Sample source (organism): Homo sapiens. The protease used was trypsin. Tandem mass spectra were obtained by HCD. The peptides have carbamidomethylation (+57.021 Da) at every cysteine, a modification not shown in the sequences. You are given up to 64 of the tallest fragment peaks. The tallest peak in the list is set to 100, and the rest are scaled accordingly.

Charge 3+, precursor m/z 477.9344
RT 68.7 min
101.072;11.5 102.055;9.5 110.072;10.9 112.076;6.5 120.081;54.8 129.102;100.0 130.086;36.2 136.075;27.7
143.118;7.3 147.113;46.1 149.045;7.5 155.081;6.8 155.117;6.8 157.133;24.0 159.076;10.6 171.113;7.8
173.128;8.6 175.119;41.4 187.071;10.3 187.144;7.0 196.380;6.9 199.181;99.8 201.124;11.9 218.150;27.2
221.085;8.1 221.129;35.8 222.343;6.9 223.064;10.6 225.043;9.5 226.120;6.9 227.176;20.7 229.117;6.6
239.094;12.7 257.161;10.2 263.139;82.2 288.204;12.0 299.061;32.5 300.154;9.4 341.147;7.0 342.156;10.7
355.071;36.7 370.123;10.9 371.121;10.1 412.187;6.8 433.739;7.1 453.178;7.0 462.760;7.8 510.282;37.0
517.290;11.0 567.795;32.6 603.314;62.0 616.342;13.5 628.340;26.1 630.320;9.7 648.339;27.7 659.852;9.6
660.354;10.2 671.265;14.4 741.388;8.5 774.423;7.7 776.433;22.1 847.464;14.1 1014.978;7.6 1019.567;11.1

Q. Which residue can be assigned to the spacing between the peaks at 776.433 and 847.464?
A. Between the peaks lies a gap of 71.031, matching alanine (A), for which the residue mass is 71.037.

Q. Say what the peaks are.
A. 147.113 = y1 +K, 218.150 = y2 +A, 648.339 = y6, 776.433 = y7 +K, 847.464 = y8 +A, 1019.567 = y10 +AT, 510.282 = y10^2, 567.795 = y11^2 +D, 603.314 = y12^2 +A, 659.852 = y13^2 +L, 227.176 = b2 +IL, 129.102 = y1-H2O, 130.086 = y1-NH3, 201.124 = y2-NH3, 199.181 = a2, 300.154 = int LAD, 102.055 = Imm-E, 660.354 = y13^2 13C

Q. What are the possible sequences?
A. ILADATAKMVEAAK
Posterior probability: 99%

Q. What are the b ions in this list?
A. b2.

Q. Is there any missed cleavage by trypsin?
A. 1, after K8.

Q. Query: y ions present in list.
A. y1, y2, y6, y7, y8, y10, y11, y12 and y13.

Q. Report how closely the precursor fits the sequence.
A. The error is +0.7 ppm relative to the theoretical m/z of 477.9340.